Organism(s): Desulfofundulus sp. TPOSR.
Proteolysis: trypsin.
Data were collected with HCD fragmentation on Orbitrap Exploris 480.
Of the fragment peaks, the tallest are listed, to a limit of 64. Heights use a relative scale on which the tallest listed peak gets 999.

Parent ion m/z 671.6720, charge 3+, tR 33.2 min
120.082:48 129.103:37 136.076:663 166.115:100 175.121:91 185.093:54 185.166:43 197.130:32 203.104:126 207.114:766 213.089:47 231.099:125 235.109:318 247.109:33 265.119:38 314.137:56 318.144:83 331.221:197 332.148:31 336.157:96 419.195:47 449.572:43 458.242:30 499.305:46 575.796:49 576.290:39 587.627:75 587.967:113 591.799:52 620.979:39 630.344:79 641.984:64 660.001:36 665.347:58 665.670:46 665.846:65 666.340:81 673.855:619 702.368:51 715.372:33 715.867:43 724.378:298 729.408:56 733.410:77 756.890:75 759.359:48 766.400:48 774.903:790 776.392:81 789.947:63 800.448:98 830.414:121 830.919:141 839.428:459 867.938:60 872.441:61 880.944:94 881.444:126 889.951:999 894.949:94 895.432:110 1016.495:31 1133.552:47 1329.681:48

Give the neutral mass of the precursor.
2011.994 Da, the result of (m/z minus 1.00728) times 3.

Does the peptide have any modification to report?
No modification to report.

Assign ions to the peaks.
120.082 = immonium F | 136.076 = immonium Y | 166.115 = y2++ | 175.121 = y1 | 185.093 = int(TT-H2O) | 197.130 = int(PV) | 203.104 = int(TT) | 207.114 = a2 | 213.089 = int(TE-H2O) | 231.099 = int(TE) | 235.109 = b2 | 247.109 = int(YT-H2O) | 265.119 = int(YT) | 314.137 = int(TET-H2O) | 318.144 = b3-H2O | 331.221 = y2 | 332.148 = int(TET) | 336.157 = b3 | 458.242 = int(PVNF) | 575.796 = y9++ | 665.347 = y11-NH3++ | 665.670 = parent-H2O+++ | 665.846 = y11-NH3++ isotope | 673.855 = y11++ | 715.372 = y12-H2O++ | 715.867 = y12-NH3++ | 724.378 = y12++ | 759.359 = y6-NH3 | 766.400 = y13-NH3++ | 774.903 = y13++ | 776.392 = y6 | 830.414 = y14-H2O++ | 830.919 = y14-NH3++ | 839.428 = y14++ | 872.441 = y7-NH3 | 880.944 = y15-H2O++ | 881.444 = y15-NH3++ | 889.951 = y15++ | 1133.552 = y9-NH3 | 1329.681 = y11-NH3

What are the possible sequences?
AYTETTPVNFISWGDRR (99%)

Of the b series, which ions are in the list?
b2 and b3.

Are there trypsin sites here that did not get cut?
Uncut after R16; total 1.